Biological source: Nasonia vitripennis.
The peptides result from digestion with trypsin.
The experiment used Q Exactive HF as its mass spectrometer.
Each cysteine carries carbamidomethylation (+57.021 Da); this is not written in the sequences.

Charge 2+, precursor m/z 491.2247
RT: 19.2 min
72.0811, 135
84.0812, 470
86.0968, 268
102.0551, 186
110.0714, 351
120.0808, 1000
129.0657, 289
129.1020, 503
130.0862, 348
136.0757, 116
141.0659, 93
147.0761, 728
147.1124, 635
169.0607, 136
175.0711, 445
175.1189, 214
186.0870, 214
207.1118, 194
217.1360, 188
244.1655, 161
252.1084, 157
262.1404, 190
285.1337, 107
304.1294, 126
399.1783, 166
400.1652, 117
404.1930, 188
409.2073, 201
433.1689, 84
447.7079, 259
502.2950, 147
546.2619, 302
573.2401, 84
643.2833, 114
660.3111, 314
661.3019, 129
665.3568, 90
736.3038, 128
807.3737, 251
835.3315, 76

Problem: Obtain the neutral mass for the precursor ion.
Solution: Taking the proton mass 1.00728 off the m/z and then multiplying by 2 gives 980.435 Da.

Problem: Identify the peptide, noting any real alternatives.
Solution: SSFNHFDK
Reliability: high, 99%

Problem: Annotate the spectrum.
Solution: immonium K-NH3 at 84.0812, immonium H at 110.0714, immonium F at 120.0808, y1-H2O at 129.1020, y1-NH3 at 130.0862, a2 at 147.0761, y1 at 147.1124, b2 at 175.0711, int(NH) at 252.1084, y2 at 262.1404, int(HF) at 285.1337, b3-H2O at 304.1294, int(FNH) at 399.1783, y6 2+ at 404.1930, y3 at 409.2073, y7 2+ at 447.7079, y4 at 546.2619, b5 at 573.2401, y5-NH3 at 643.2833, y5 at 660.3111, y6 at 807.3737, b7 at 835.3315